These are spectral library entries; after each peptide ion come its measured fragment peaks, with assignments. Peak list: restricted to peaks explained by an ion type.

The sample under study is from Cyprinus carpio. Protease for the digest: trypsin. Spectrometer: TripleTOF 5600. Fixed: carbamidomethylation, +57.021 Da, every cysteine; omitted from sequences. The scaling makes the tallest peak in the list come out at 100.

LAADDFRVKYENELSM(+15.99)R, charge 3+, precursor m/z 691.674
120.081  6% immonium F
157.134  36% a2
175.119  8% y1
185.130  37% b2
345.189  9% y3-CH4SO
373.135  5% internal-ENE
409.185  10% y3
522.278  18% y4
531.344  9% internal-FRVK
581.307  5% b10-H2O^2
587.317  10% y5-CH4SO
590.320  6% b10^2
630.303  8% y15^3
633.308  5% y5-H2O
651.315  10% y5
701.357  34% y6-CH4SO
762.403  83% y12-CH4SO^2
765.353  13% y6
794.404  36% y12^2
819.918  19% y13-CH4SO^2
830.404  21% y7-CH4SO
851.910  16% y13^2
877.432  15% y14-CH4SO^2
894.409  13% y7
900.917  6% y14-NH3^2
909.416  20% y14^2
912.952  90% y15-CH4SO^2
935.955  7% y15-H2O^2
936.426  11% y15-NH3^2
944.950  91% y15^2
948.471  100% y16-CH4SO^2
980.462  54% y16^2
993.463  32% y8-CH4SO
1016.537  14% b9
1057.467  15% y8
P(correct): 99%

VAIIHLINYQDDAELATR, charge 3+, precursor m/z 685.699
110.072  5% immonium H
136.075  28% immonium Y
143.120  6% a2
171.113  6% b2
175.117  6% y1
250.116  9% internal-NY-CO
251.149  13% internal-IH
278.112  6% internal-NY
284.195  7% b3
347.205  20% y3
364.236  17% internal-IIH
406.172  6% internal-NYQ
460.289  37% y4
477.317  10% internal-IIHL
478.274  7% internal-HLIN
519.309  8% b9^2
534.339  18% b5
589.328  35% y5
619.425  6% a6
647.424  32% b6
660.364  44% y6
760.511  28% b7
775.389  43% y7
821.407  10% y14-NH3^2
872.403  7% y8-H2O
874.553  55% b8
890.419  100% y8
1001.455  17% y9-NH3
1018.484  22% y9
1037.611  20% b9
1181.536  7% y10
1278.569  6% y11-NH3
1391.645  6% y12-NH3
P(correct): 99%